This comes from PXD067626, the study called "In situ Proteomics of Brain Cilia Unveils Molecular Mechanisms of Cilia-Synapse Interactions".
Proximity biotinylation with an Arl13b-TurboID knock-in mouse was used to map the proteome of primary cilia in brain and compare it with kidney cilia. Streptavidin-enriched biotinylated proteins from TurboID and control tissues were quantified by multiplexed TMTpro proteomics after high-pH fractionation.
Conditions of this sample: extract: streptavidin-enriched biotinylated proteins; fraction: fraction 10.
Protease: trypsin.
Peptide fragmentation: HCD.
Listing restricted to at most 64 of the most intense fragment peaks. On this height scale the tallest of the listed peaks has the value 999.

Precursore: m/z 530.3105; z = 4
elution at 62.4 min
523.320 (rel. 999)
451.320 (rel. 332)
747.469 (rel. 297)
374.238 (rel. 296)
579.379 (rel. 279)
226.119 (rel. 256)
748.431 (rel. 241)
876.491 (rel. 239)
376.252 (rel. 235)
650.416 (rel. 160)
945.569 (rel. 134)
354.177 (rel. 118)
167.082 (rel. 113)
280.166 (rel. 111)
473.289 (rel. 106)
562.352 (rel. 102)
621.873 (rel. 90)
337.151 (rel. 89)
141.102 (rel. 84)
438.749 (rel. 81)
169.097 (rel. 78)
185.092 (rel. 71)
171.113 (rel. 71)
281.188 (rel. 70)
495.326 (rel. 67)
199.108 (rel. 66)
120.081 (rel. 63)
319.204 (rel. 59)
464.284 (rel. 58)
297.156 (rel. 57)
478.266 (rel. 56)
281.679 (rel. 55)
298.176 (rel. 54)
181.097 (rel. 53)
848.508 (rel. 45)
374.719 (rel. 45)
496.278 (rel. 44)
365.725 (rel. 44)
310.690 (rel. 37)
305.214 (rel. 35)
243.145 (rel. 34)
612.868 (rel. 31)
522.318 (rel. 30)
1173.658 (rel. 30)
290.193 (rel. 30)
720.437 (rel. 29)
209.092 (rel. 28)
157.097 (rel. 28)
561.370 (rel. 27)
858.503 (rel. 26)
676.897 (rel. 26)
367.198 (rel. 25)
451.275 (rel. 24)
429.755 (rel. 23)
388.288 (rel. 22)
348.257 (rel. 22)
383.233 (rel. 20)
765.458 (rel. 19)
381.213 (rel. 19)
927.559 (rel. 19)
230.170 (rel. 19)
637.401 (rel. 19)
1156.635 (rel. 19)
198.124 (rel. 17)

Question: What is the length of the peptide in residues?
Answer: A total of 14 residues.

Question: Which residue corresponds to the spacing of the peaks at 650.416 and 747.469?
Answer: Spacing 97.053 -> proline (P), residue mass 97.053.

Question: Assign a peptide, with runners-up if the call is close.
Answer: (tmtpro)-AFPQQPSLPTPAQK(tmtpro) (99%)

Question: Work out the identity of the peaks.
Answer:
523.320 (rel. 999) b2
451.320 (rel. 332) y1
747.469 (rel. 297) y4
374.238 (rel. 296) y4^2
579.379 (rel. 279) y2
226.119 (rel. 256) internal PQ
748.431 (rel. 241) b4
876.491 (rel. 239) b5
376.252 (rel. 235) b1
650.416 (rel. 160) y3
945.569 (rel. 134) y6
354.177 (rel. 118) internal PQQ
167.082 (rel. 113) internal PS-18
280.166 (rel. 111) internal PSL-18
473.289 (rel. 106) y6^2
562.352 (rel. 102) y2-17
621.873 (rel. 90) y9^2
337.151 (rel. 89) ?
141.102 (rel. 84) internal PA-28
438.749 (rel. 81) ?
169.097 (rel. 78) internal PA
185.092 (rel. 71) internal PS
171.113 (rel. 71) internal PT-28
281.188 (rel. 70) ?
495.326 (rel. 67) a2
199.108 (rel. 66) internal PT
120.081 (rel. 63) imm F
319.204 (rel. 59) ?
464.284 (rel. 58) y6-18^2
297.156 (rel. 57) internal PAQ
478.266 (rel. 56) ?
281.679 (rel. 55) y2-17^2
298.176 (rel. 54) internal PSL
181.097 (rel. 53) internal PT-18
848.508 (rel. 45) ?
374.719 (rel. 45) ?
496.278 (rel. 44) internal PSLPT
365.725 (rel. 44) y4-17^2
310.690 (rel. 37) ?
305.214 (rel. 35) cleaved tag
243.145 (rel. 34) ?
612.868 (rel. 31) y9-18^2
522.318 (rel. 30) ?
1173.658 (rel. 30) b8
290.193 (rel. 30) y2^2
720.437 (rel. 29) a4
209.092 (rel. 28) ?
157.097 (rel. 28) internal PS-28
561.370 (rel. 27) y2-18
858.503 (rel. 26) ?
676.897 (rel. 26) y10-18^2
367.198 (rel. 25) internal PTPA
451.275 (rel. 24) ?
429.755 (rel. 23) ?
388.288 (rel. 22) ?
348.257 (rel. 22) a1
383.233 (rel. 20) ?
765.458 (rel. 19) ?
381.213 (rel. 19) ?
927.559 (rel. 19) y6-18
230.170 (rel. 19) ?
637.401 (rel. 19) ?
1156.635 (rel. 19) b8-17
198.124 (rel. 17) internal PQ-28

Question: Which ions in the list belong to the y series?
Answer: y1, y2, y3, y4, y6 and y9.

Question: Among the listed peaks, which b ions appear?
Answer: b1, b2, b4, b5 and b8.

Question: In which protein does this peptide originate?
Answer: Synaptojanin-1 (Synj1, Q8CHC4), residues 1243 to 1256.

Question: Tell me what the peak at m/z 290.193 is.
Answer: For m/z 290.193, the assignment is y2^2: the last 2 residues (QK), charge 2+.